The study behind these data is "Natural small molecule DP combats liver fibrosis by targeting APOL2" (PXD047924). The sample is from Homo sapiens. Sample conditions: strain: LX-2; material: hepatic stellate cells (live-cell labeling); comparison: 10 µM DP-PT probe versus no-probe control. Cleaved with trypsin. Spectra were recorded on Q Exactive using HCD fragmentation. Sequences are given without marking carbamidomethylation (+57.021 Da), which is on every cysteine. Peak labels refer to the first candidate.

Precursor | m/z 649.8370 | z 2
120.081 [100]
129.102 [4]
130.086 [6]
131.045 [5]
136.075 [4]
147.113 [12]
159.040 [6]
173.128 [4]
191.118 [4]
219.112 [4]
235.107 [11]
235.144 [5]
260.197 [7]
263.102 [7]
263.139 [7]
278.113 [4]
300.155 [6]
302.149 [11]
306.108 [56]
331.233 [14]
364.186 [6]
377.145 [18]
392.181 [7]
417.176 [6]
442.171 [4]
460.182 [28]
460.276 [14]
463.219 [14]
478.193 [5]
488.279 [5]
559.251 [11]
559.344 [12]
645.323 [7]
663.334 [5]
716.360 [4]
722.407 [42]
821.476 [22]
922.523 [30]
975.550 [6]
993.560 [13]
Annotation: 147.11 is y_1 | 260.20 is y_2 | 331.23 is y_3 | 460.28 is y_4 | 559.34 is y_5 | 722.41 is y_6 | 821.48 is y_7 | 922.52 is y_8 | 993.56 is y_9 | 159.04 is b_1 | 306.11 is b_2 | 377.15 is b_3 | 478.19 is b_4 | 129.10 is y_1-H2O | 130.09 is y_1-NH3 | 975.55 is y_9-H2O | 488.28 is y_9-H2O²⁺ | 460.18 is b_4-H2O | 559.25 is b_5-H2O | 131.05 is a_1 | 278.11 is a_2 | 191.12 is int FA-CO | 219.11 is int FA | 235.14 is int VY-CO | 263.14 is int VY | 300.16 is int VEA | 364.19 is int TVY | 392.18 is int YVE | 463.22 is int YVEA | 120.08 is imm(F) | 136.08 is imm(Y)
Hits:
#1 [Carbamyl]-DFATVYVEAIK, probable, 90%
Chemical formula: C60H91N13O19; Bonds covered: 10 of 10; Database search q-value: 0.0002; Taxon: Bos taurus